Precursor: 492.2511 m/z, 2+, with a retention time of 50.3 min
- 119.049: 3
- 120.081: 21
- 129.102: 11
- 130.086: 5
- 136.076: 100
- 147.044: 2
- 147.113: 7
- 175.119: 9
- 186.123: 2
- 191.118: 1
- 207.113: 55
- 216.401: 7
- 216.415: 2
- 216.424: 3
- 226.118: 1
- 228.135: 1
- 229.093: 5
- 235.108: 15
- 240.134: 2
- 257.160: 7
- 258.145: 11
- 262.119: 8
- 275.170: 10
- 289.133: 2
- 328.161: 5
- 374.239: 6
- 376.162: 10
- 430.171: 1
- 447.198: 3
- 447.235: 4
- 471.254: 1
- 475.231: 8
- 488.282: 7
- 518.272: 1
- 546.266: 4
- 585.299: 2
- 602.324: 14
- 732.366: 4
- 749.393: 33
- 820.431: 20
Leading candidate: YAFNNVQK (99%)
Modifications: none
Formula: C45H66N12O13
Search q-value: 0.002
Measured neutral mass: 982.488 Da
Annotated peaks:
- imm. Y, 136.076
- a2+, 207.113
- y6+, 749.393
- imm. F, 120.081
- y7+, 820.431
- b2+, 235.108
- y5+, 602.324
- y1-H2O+, 129.102
- y2-NH3+, 258.145
- internal FNN, 376.162
- y2+, 275.170
- internal FN, 262.119
- internal FNNV, 475.231
- y1+, 147.113
- y2-H2O+, 257.160
- y4+, 488.282
- y3+, 374.239
- y1-NH3+, 130.086
- internal NNV, 328.161
- internal NN, 229.093
- y6-NH3+, 732.366
- internal AFNN, 447.198
- y5-NH3+, 585.299
- internal VQ, 228.135
- y4-NH3+, 471.254

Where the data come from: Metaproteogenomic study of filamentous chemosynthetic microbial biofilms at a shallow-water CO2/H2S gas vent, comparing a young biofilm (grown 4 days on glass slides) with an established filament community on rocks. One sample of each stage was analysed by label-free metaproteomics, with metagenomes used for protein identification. Conditions of this sample: organism: microbial mat metagenome (Epsilon- and Gammaproteobacteria); material: filamentous microbial biofilm; setting: shallow-water marine gas vent, about 3 m depth; extract: total protein, Laemmli buffer and urea, in-gel trypsin digest; method: label-free nanoLC-MS/MS, C18, Q Exactive HF, data-dependent acquisition. Digestion: trypsin.